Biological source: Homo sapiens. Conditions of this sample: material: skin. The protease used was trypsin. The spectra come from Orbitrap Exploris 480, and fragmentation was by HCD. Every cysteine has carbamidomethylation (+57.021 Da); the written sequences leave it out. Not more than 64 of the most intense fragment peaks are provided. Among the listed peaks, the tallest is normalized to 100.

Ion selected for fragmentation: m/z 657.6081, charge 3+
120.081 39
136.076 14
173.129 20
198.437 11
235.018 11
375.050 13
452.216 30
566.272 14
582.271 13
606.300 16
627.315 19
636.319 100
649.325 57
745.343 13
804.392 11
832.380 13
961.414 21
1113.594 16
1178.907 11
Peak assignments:
y(4) 582.271
y(5) 745.343
y(6) 832.380
y(7) 961.414
immonium F 120.081
immonium Y 136.076
Likeliest peptide: EGGLNM(ox)NFMESYFCQK
Est. probability: 0.45
Next best: EGGLNMNFM(ox)ESYFCQK 0.45
From protein: Desmoglein-1 (DSG1, Q02413)